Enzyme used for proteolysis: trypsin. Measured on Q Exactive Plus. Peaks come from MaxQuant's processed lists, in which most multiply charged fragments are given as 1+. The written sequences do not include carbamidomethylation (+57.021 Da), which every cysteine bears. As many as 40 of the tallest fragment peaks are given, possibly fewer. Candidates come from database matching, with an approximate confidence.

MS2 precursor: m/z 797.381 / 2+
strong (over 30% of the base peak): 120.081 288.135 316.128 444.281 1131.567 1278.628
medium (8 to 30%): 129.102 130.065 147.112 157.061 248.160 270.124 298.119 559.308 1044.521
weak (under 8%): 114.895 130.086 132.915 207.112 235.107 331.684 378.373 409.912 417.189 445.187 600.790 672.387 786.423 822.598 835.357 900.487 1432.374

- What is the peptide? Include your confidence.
  EWFSGSNNIDPVTK
Certainty: 0.99

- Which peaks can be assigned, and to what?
  y1 (147.112); y2 (248.160); y4 (444.281); y5 (559.308); y6 (672.387); y10 (1044.521); y11 (1131.567); y12 (1278.628); b2 (316.128); y1-H2O (129.102); y1-NH3 (130.086); b2-H2O (298.119); b3-H2O (445.187); a2 (288.135); int. FS-CO (207.112); int. FS (235.107); F immonium (120.081)

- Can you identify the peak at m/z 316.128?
  m/z 316.128 is assigned as b2, that is, the first 2 residues (EW), charge 1+.

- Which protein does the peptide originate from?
  2:oxoacid-ferredoxin oxidoreductase, beta subunit (NVIE_029490, A0A060HW13), residues 210 to 223.